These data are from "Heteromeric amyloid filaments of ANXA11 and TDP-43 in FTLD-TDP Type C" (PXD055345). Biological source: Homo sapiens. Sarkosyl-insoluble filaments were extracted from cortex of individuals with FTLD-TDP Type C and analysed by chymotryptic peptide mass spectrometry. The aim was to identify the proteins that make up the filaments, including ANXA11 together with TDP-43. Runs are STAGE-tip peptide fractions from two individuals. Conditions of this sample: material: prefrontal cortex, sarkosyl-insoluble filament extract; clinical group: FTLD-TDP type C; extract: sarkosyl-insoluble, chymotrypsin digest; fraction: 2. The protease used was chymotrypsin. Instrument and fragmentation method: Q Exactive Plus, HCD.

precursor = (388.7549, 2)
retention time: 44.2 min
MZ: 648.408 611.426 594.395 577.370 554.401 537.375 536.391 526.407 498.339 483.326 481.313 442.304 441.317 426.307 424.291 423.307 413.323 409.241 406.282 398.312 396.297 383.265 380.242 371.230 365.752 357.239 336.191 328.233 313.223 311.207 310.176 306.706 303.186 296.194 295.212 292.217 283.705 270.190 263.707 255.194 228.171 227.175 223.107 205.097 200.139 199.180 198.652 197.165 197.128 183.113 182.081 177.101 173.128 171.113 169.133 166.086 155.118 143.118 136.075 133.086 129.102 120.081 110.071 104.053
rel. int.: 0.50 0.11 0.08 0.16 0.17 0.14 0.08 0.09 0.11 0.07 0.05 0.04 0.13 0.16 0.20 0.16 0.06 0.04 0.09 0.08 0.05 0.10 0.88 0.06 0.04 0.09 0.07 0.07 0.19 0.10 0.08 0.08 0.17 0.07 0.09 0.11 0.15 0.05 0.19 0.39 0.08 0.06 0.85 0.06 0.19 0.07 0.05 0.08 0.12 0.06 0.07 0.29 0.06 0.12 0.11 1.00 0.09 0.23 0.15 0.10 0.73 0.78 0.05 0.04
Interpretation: KAKLLGF - 0.50; alternatively KAKIIGF - 0.50
The sequence fits with Ile and with Leu.
Peak identities (best match): imm(F) (120.08); internal LG-CO (143.12); y1 (166.09); internal LG (171.11); b2-NH3 (183.11); internal LL-CO (199.18); b2 (200.14); y2-H2O (205.10); y2 (223.11); internal LL (227.18); b3-NH3 (311.21); internal AKL (313.22); b3 (328.23); y3 (336.19); precursor-NH3++ (380.24); a4 (413.32); b4-H2O (423.31); b4-NH3 (424.29); internal AKLL (426.31); b4 (441.32); a5 (526.41); b5-H2O (536.39); b5-NH3 (537.38); b5 (554.40); y5 (577.37); b6-NH3 (594.40); b6 (611.43); y6 (648.41)